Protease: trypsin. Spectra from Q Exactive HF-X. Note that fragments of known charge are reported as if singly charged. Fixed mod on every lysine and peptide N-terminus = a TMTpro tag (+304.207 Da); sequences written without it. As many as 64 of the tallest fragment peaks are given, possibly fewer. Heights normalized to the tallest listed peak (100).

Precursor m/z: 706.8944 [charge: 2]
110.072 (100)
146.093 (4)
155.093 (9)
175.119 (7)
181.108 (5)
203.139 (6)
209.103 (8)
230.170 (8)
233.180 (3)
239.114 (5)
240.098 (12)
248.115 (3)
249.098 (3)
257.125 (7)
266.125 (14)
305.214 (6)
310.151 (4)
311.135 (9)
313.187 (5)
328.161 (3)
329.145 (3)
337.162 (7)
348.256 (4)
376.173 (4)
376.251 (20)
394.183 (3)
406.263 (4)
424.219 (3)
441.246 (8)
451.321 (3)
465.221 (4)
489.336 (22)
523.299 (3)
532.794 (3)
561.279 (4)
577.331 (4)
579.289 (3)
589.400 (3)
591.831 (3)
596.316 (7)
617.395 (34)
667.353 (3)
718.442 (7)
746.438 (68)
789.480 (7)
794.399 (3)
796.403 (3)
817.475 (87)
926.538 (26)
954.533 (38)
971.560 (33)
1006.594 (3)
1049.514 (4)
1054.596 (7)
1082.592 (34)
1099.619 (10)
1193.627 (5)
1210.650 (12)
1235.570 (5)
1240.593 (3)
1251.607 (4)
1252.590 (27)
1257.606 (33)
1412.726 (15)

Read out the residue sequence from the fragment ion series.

The 2+ precursor ion, m/z 706.8944, has neutral mass 1411.774 Da.

y series from the C-terminal end, starting value H2O + H+ (19.018):
y2 203.139: +184.121 = tentatively A + L/I, order unknown
y? 596.316: +393.177 = residues not identified by this step
y? 667.353: +71.037 = A
y? 796.403: +129.050 = E
Going from the last y ion to the whole peptide (MH+): 616.38 = residues not identified by this step

Series: b; read from: N-terminus; start: a proton (1.007):
b1 376.251: +375.244 = A with the terminal +304.21
b2 489.336: +113.085 = L/I
b3 617.395: +128.059 = Q
b4 746.438: +129.043 = E
b5 817.475: +71.037 = A
b6 954.533: +137.058 = H
b7 1082.592: +128.059 = Q
b8 1210.650: +128.058 = Q
Beyond the last b ion, up to the whole peptide (MH+, less water): 184.12 = tentatively A + L/I, order unknown

These singly charged ions give only part of the sequence: ALQEAHQQ<184.121>. Each L may be isoleucine.

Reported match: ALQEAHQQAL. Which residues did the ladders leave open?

184.121: AL, 184.121 by calculation
Total: 1411.774 Da calculated, 1411.774 Da from the precursor.

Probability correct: 99%
Ions assigned:
110.072	Imm-H
181.108	internal AH-CO
203.139	y2
209.103	internal AH
257.125	internal QQ
266.125	internal HQ
305.214	intact tag
311.135	internal QEA-H2O
313.187	y3-H2O
328.161	internal QQA
329.145	internal QEA
337.162	internal AHQ
348.256	a1
376.251	b1
394.183	internal HQQ
441.246	y4-H2O
465.221	internal AHQQ
489.336	b2
532.794	b7-H2O++
579.289	y5-NH3
589.400	a3
596.316	y5
617.395	b3
667.353	y6
718.442	a4
746.438	b4
789.480	a5
796.403	y7
817.475	b5
926.538	a6
954.533	b6
1054.596	a7
1082.592	b7
1193.627	b8-NH3
1210.650	b8